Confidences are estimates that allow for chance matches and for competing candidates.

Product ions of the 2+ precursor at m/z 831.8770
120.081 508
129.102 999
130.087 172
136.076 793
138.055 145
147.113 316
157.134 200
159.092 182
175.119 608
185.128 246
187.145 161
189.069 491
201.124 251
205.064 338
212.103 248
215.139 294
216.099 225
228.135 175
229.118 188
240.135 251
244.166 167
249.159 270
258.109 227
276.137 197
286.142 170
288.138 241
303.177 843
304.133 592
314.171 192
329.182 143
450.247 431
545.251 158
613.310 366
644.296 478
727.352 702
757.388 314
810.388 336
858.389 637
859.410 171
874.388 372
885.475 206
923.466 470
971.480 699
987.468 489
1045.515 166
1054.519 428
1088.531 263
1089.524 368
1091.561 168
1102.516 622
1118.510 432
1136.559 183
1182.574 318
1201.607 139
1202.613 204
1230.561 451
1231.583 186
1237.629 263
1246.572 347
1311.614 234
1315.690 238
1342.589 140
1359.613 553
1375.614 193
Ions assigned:
  175.119 y1
  303.177 y2
  450.247 y3
  613.310 y4
  727.352 y5
  858.389 y6
  971.480 y7
  1102.516 y8
  1359.613 y10
  205.064 b2
  304.133 b3
  240.135 b3-CH4SO
  276.137 a3
  286.142 internal-GVE
  120.081 F immonium
  136.076 Y immonium
Top hit: M(+15.99)GVEQMLMNYFQR, 65% or MGVEQM(+15.99)LMNYFQR, 20% or MGVEQMLM(+15.99)NYFQR, 15%
Neutral mass: 1661.739 Da

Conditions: Organism(s): Maribacter sp. MAR_2009_72. Sample conditions: strain: MAR_2009_72 (DSM 29384); material: cells; medium: HaHa_100V with 0.3 g/L casamino acids; treatment: galactose; dose: 2 g/L; time: harvest at OD600 0.25. Protease for the digest: trypsin. Fragmentation: HCD; instrument: Q Exactive HF.